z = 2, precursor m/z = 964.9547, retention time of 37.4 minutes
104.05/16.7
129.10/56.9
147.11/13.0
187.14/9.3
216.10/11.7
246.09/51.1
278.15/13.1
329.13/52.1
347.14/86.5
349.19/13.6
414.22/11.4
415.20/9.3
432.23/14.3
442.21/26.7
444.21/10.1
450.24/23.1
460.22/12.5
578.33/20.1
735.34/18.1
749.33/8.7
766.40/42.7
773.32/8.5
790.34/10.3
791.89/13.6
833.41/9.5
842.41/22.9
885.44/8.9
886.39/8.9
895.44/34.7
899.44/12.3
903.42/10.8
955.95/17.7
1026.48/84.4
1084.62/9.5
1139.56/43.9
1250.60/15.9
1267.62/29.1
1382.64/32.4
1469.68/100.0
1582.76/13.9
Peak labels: y1 +K (147.11), y2 +M (278.15), y3 +A (349.19), y4 +T (450.24), y5 +K (578.33), y7 +GM (766.40), y8 +E (895.44), y9 +M (1026.48), y10 +I (1139.56), y11 +Q (1267.62), y12 +D (1382.64), y13 +S (1469.68), y13++ (735.34), y14 +I (1582.76), y14++ (791.89), y15++ +T (842.41), y16++ +N (899.44), b2 +MN (246.09), b3 +T (347.14), b4 +I (460.22), b7 +SDQ (790.34), b8 +I (903.42), y1-H2O (129.10), y4-H2O (432.23), y11-NH3 (1250.60), y15-H2O++ (833.41), b3-H2O (329.13), b4-H2O (442.21), b7-NH3 (773.32), b8-NH3 (886.39), precursor-H2O++ (955.95), int(NT) (216.10), int(ISDQ) (444.21), imm M (104.05)
Candidate sequences:
1) MNTISDQIMEGMKTAMK, probability 0.99
Mods: none; Elemental formula: C78H137N21O27S4; Theoretical neutral mass: 1927.8876 Da; Error: +3.8 ppm; Bonds covered: 15 of 16; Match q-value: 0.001; From protein: GatB/YqeY domain protein (Amuc_0067, B2ULC3); Taxon: Akkermansia muciniphila; Neutral mass: 1927.895 Da; Specificity: one end was not made by the enzyme

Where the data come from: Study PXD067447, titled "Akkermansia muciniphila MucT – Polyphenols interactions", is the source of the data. The sample derives from Akkermansia muciniphila ATCC BAA-835. Sample conditions: strain: MucT (ATCC BAA-835); material: cells; medium: basal medium; treatment: vehicle control; time: 12 h. Digestion: trypsin. Instrument: Orbitrap Exploris 480 (fragmentation by HCD).